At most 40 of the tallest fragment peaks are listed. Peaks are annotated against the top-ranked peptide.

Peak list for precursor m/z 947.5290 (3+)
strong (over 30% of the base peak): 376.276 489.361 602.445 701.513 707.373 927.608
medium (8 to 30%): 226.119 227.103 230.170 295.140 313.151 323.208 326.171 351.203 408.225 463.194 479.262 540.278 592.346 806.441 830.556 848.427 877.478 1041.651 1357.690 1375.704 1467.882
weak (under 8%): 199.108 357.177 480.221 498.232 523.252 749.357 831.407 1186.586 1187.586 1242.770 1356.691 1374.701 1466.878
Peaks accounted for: 376.28 -> y1 +K[TMT6plex] | 489.36 -> y2 +L | 602.45 -> y3 +L | 701.51 -> y4 +V | 830.56 -> y5 +E | 927.61 -> y6 +P | 1041.65 -> y7 +N | 1466.88 -> y11 | 498.23 -> b5 | 749.36 -> b8 +PPG | 848.43 -> b9 +V | 1374.70 -> b14 | 480.22 -> b5-H2O | 831.41 -> b9-NH3 | 1186.59 -> b12-H2O | 1356.69 -> b14-H2O | 199.11 -> PE-CO internal | 226.12 -> PQ internal | 227.10 -> PE internal | 295.14 -> PQS-H2O internal | 313.15 -> PQS internal | 326.17 -> PEV internal | 351.20 -> PPGV internal | 357.18 -> QLD internal | 479.26 -> PPGVQ internal | 540.28 -> PQSLN internal | 592.35 -> PPGVQL internal | 230.17 -> whole tag | 1187.59 -> b12-H2O iso1 | 1357.69 -> b14-H2O iso1 | 1375.70 -> b14 iso1 | 1467.88 -> y11 iso1
Rank 1: QQGPSPPGVQLDVAPQSLNPEVLLK[TMT6plex], strong
Modified residues: a TMT 6/10/11-plex tag on K25 | Elemental formula: C124[13C]4H211N32[15N]O39 | Calculated monoisotopic mass: 2839.5646 Da | Mass error: +0.2 ppm | Intensity explained: 85% | Bonds covered: 11 of 24 | From protein: Bcl-2-like protein 13 (Bcl2l13, P59017) | Location: 31-55 | Species: Mus musculus | Observed mass: 2839.565 Da

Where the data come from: The sample was taken from Mus musculus. Conditions of this sample: run type: fraction series; material: liver; genotype: Hlcs floxed; time: 24 h fasted; tmt mix: eGFP-injected control and iCre-injected Hlcs liver knockout; fraction: 1. Enzyme: trypsin. Peptides were fragmented with HCD and the spectra were recorded on Orbitrap Fusion Lumos.